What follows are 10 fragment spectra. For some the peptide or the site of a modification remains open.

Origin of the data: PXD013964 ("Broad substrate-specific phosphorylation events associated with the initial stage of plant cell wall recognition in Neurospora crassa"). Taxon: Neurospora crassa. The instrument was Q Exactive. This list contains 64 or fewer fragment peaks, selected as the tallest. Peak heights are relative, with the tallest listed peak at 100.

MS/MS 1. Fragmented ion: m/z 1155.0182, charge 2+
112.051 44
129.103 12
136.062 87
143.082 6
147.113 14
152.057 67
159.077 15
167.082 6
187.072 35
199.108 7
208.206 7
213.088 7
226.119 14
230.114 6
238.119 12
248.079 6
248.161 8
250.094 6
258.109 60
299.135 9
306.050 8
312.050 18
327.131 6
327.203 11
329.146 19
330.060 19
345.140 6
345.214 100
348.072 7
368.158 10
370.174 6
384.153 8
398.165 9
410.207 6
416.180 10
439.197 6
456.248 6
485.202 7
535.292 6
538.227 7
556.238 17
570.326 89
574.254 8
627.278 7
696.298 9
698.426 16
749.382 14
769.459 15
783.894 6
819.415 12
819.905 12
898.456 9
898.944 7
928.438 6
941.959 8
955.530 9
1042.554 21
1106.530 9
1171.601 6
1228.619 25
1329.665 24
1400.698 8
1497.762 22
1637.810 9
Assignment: DAAASGTAS(ph)PATGESGEAKPQPTK [0.99]
Formula: C91H150N27O41P | Monoisotopic mass: 2308.0220 Da | Precursor error: -0.1 ppm | Measured neutral mass: 2308.022 Da | Residues whose order the peaks leave open: D1-A2, G6-T7, A8-S9, G16-E17, P20-Q21
Annotated peaks: y1-H2O (129.103), AA internal (143.082), y1 (147.113), a2 (159.077), b2 (187.072), PT internal (199.108), PQ internal (226.119), a3 (230.114), y2 (248.161), b3 (258.109), y3-H2O (327.203), b4 (329.146), SGEA internal (345.140), y3 (345.214), b5-H2O (398.165), b5 (416.180), y4-NH3 (456.248), b7-H2O (556.238), y5 (570.326), b7 (574.254), b8-H2O (627.278), y6 (698.426), y15²⁺ (749.382), y7 (769.459), y16-H3PO4²⁺ (783.894), y17-H3PO4²⁺ (819.415), y17-H3PO4²⁺ M+1 (819.905), y20-H3PO4²⁺ (941.959), y9 (955.530), y10 (1042.554), y11 (1171.601), y12 (1228.619), y13 (1329.665), y14 (1400.698), y15 (1497.762), y17-H3PO4 (1637.810)

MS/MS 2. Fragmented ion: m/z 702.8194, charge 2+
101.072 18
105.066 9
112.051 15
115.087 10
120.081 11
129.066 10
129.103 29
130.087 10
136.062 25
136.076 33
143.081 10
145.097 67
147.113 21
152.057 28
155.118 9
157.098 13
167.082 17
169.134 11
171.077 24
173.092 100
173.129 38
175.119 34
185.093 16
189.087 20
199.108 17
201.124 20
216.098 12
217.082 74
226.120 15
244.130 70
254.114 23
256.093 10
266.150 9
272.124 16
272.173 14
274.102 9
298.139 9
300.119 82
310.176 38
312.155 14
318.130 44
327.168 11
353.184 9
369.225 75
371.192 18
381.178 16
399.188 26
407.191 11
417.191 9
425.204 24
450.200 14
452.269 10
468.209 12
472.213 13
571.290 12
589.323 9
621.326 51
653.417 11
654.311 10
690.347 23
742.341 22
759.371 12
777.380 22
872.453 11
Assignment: TDTVISS(ph)PVDYK [0.80] or TDTVIS(ph)SPVDYK [0.20]
Measured neutral mass: 1403.624 Da
Annotated peaks (first sequence): y1-H2O (129.103), y1-NH3 (130.087), imm(Y) (136.076), y1 (147.113), a2 (189.087), b2 (217.082), b3-H2O (300.119), y2 (310.176), PVD internal (312.155), b3 (318.130), b4-H2O (399.188), y3-H2O (407.191), y3 (425.204), y5 (621.326), y6-H3PO4 (690.347), y7-H3PO4 (777.380)

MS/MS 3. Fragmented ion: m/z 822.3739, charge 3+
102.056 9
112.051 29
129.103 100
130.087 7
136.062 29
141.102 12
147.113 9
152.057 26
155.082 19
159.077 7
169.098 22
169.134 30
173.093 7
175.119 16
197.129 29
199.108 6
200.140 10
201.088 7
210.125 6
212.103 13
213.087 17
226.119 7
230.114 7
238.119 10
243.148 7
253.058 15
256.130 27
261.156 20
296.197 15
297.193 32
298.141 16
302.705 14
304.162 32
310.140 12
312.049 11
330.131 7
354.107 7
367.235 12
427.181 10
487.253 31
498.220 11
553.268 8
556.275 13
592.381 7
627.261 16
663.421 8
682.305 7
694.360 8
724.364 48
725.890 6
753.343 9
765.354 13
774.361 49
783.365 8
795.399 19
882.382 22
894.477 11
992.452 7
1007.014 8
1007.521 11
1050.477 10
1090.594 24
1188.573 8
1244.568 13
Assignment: no peptide assigned
Measured neutral mass: 2464.100 Da

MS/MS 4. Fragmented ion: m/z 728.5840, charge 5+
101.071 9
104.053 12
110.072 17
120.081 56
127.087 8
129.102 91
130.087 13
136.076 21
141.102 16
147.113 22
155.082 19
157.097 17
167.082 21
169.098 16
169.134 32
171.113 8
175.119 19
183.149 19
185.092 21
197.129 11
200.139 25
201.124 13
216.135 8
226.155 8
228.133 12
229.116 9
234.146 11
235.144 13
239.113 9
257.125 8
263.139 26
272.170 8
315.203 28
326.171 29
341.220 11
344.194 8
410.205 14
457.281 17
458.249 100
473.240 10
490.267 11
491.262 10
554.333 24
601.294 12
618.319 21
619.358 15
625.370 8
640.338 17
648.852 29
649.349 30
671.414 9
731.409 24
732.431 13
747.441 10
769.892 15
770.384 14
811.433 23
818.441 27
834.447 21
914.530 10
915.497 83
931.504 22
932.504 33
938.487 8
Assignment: unknown
Measured neutral mass: 3637.884 Da

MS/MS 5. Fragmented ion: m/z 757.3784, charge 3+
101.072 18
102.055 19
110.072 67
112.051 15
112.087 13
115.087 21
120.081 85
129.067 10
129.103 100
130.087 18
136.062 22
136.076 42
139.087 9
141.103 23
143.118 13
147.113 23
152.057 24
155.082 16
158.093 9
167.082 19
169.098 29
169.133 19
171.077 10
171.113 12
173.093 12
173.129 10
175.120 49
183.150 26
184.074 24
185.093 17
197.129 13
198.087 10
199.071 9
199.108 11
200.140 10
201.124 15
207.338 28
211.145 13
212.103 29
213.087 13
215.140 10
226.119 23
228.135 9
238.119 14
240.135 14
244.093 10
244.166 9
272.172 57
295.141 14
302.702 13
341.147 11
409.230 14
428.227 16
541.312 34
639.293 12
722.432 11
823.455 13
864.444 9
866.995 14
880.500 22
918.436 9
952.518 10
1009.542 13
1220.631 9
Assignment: RS(ph)TTLPVTNPNEGTSLLHPR [0.40] or RSTT(ph)LPVTNPNEGTSLLHPR [0.35] or RST(ph)TLPVTNPNEGTSLLHPR [0.25]
Measured neutral mass: 2269.113 Da
Annotated peaks (first sequence): imm(E) (102.055), imm(H) (110.072), imm(R-NH3) (112.087), y1-NH3 (158.093), y1 (175.120), y2 (272.172), PNE internal (341.147), y3 (409.230), b4-H3PO4 (428.227), b5-H3PO4 (541.312), b5 (639.293), y6 (722.432), y8 (880.500), b8-H2O (918.436), b9-H3PO4 (952.518), y9 (1009.542), y11 (1220.631)

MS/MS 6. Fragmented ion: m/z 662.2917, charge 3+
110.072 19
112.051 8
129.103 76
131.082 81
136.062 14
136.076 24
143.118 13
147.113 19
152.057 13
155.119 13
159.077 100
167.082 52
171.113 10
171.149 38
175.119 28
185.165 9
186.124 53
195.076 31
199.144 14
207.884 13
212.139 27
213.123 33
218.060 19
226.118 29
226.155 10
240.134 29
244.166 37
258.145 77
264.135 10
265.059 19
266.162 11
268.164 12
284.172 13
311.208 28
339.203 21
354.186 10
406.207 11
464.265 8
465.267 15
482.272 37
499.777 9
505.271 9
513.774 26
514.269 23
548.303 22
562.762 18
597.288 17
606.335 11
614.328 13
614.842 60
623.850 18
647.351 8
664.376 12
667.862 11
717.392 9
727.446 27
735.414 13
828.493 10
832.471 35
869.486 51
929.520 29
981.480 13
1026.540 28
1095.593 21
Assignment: SAVVGS(ph)LPS(ph)PPAS(ph)LPTHK [0.95]
Formula: C78H132N21O33P3 | Monoisotopic mass: 1983.8509 Da | Precursor error: +1.2 ppm | Measured neutral mass: 1983.853 Da | Residues whose order the peaks leave open: S1-A2, V4-L14, P15-T16
Annotated peaks: imm(H) (110.072), y1-H2O (129.103), a2 (131.082), y1 (147.113), b2 (159.077), b3-H2O (240.134), b3 (258.145), y2-H2O (266.162), y2 (284.172), b4-H2O (339.203), y4-H2O (464.265), y9-H3PO4²⁺ (465.267), y4 (482.272), y11-H3PO4²⁺ (597.288), y6-H3PO4 (664.376), y7-H3PO4 (735.414), y8-H3PO4 (832.471), y9-H3PO4 (929.520)

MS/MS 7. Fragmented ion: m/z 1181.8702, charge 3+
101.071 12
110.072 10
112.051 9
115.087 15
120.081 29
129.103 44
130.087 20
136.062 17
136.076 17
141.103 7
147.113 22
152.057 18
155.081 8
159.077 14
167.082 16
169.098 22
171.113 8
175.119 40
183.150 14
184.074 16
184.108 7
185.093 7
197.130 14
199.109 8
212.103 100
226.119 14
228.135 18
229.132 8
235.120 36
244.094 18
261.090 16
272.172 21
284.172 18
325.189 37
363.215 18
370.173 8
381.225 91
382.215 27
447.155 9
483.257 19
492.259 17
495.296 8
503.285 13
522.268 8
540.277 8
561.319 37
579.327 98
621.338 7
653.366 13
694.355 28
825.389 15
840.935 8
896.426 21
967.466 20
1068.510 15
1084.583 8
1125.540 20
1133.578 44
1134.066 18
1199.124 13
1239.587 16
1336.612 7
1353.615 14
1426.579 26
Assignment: not identified
Measured neutral mass: 3542.589 Da

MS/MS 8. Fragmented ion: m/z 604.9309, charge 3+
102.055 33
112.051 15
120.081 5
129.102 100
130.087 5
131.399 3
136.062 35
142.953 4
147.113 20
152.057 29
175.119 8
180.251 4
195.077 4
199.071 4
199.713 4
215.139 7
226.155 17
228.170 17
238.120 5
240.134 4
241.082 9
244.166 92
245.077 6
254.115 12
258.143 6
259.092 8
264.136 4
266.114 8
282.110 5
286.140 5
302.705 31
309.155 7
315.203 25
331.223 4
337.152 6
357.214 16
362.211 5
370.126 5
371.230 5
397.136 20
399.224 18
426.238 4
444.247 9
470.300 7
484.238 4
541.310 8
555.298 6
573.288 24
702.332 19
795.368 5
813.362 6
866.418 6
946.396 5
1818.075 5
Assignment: VKEITS(ph)EDEEEEAPK [0.60] or VKEIT(ph)SEDEEEEAPK [0.40]
Measured neutral mass: 1811.771 Da
Annotated peaks (first sequence): imm(E) (102.055), y1-H2O (129.102), y1-NH3 (130.087), y1 (147.113), y2-H2O (226.155), b2 (228.170), y2 (244.166), y3 (315.203), b3 (357.214), KEI internal (371.230), y4-H2O (426.238), y4 (444.247), b4 (470.300), y5 (573.288), y6 (702.332), y7-H2O (813.362), y8 (946.396)

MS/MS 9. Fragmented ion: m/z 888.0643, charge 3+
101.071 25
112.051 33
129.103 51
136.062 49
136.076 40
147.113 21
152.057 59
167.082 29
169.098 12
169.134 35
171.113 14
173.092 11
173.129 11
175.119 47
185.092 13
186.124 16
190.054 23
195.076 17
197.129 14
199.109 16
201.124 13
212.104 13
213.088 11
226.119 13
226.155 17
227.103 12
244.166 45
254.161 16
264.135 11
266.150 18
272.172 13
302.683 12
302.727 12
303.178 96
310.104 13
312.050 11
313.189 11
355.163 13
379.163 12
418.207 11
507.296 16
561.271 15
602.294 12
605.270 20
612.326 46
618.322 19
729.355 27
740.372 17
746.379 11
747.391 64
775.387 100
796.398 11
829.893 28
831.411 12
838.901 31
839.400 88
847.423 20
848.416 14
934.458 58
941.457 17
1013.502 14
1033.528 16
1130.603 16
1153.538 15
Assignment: RQQAQYPS(ph)PDIS(ph)PVSTQSIDQR via the M+1 peak [0.99]
Formula: C105H171N33O44P2 | Monoisotopic mass: 2660.1633 Da | Measured neutral mass: 2661.171 Da (M+1 peak) | Residues whose order the peaks leave open: R1-Q5, P7-S12
Annotated peaks: imm(Q) (101.071), imm(Y) (136.076), y1 (175.119), y4²⁺ (266.150), y2 (303.178), y3 (418.207), b5 (612.326), y5 (618.322), y6-NH3 (729.355), y6 (746.379), a6 (747.391), b6 (775.387), y7 (847.423), y7 M+1 (848.416), y8 (934.458), b8-H3PO4 (941.457), y9 (1033.528), y10 (1130.603), b10-H3PO4 (1153.538)

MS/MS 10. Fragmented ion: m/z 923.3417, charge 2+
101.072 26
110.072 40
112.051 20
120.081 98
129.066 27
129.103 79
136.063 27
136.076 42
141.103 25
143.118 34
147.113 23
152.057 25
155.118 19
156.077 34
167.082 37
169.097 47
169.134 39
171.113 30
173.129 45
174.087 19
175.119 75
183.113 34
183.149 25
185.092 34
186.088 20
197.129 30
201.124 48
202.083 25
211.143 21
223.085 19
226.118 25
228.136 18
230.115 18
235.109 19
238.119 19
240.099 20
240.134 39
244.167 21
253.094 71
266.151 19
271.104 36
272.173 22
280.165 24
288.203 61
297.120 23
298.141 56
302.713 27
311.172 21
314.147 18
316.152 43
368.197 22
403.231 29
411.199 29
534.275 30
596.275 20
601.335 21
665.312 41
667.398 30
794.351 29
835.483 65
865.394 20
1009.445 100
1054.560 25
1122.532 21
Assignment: NSS(ph)S(ph)TSLSGAEMMDRL [0.25] or NSS(ph)STS(ph)LSGAEMMDRL [0.20] or NSS(ph)ST(ph)SLSGAEMMDRL [0.10] or NSSS(ph)TS(ph)LSGAEMMDRL [0.10] or something unlisted [0.35]
Measured neutral mass: 1844.669 Da
Annotated peaks (first sequence): a2 (174.087), b2 (202.083), b3-H3PO4 (271.104), y2 (288.203), y3 (403.231), y4 (534.275), y11-H2O²⁺ (596.275), y5 (665.312), y6 (794.351), y7 (865.394), y9 (1009.445), y10 (1122.532)